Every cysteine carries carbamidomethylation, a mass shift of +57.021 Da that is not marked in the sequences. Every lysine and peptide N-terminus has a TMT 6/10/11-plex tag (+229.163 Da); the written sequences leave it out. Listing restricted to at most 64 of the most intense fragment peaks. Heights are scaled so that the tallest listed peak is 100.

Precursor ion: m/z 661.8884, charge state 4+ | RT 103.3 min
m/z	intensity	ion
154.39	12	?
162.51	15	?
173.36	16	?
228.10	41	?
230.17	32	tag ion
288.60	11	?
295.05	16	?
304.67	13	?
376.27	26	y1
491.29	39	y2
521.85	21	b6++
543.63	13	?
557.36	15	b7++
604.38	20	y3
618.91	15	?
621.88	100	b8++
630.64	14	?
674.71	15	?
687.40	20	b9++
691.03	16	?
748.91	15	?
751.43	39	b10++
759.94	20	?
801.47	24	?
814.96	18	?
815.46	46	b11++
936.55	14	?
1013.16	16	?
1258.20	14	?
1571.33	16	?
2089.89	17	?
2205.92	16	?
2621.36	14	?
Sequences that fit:
* AGLLTKAEMQQILQGLDK: 90%
Mods: only the fixed ones; Error: -13.5 ppm; Intensity explained: 48%; Bonds covered: 9 of 17; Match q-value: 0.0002; Neutral mass: 2643.524 Da; Order not fixed by the main ion series: A1-K6, I12-G15

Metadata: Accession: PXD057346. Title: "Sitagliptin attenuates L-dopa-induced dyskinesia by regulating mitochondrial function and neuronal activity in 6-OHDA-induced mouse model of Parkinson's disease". Taxonomy: Mus musculus. Conditions of this sample: run type: fraction series; material: striatum; mixed conditions: vehicle + L-dopa and sitagliptin + L-dopa; fraction: fraction 03. Proteins were digested with trypsin. Instrument used: Orbitrap Exploris 240. Fragmentation used: HCD.